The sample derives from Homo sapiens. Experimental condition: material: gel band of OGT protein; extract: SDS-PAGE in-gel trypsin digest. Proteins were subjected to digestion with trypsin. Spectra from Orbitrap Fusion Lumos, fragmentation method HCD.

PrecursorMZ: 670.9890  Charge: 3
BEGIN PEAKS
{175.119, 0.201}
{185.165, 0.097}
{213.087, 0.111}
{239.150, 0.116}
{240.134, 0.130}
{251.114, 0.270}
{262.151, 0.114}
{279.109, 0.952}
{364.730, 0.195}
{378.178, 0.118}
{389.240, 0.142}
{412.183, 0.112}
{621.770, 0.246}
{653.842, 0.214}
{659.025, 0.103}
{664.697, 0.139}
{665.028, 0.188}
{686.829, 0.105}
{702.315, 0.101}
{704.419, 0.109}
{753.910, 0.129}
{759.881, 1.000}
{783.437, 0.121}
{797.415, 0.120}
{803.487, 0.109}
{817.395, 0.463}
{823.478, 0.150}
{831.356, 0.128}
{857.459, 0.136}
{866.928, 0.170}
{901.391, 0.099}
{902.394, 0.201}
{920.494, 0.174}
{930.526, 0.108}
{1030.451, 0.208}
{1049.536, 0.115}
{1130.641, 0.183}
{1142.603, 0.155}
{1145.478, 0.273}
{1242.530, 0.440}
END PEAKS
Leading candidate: unidentified
Precursor neutral mass: 2009.945 Da